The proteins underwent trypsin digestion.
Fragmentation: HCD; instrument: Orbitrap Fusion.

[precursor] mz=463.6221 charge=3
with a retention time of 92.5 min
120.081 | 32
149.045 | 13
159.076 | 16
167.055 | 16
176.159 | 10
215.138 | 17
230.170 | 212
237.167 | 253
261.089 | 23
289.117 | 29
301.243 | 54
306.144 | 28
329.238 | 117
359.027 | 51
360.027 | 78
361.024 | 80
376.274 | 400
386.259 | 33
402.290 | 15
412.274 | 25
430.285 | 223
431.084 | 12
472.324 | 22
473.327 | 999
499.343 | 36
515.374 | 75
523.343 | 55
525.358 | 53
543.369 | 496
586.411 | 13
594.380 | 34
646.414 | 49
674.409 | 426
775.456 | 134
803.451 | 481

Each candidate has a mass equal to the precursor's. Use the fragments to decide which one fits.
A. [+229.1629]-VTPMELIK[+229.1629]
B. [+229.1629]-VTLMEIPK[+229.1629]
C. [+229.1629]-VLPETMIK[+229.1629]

Candidate B: [+229.1629]-VTLMEIPK[+229.1629]. The counts of b and y ions that match are 3 for A, 9 for B and 2 for C.

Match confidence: confident, 99%
Assignments: 215.138 [internal TL] | 230.170 [tag ion] | 237.167 [y2++] | 261.089 [internal ME] | 301.243 [a1] | 329.238 [b1] | 376.274 [y1] | 402.290 [a2] | 412.274 [b2-H2O] | 430.285 [b2] | 473.327 [y2] | 515.374 [a3] | 525.358 [b3-H2O] | 543.369 [b3] | 586.411 [y3] | 646.414 [a4] | 674.409 [b4] | 775.456 [a5] | 803.451 [b5]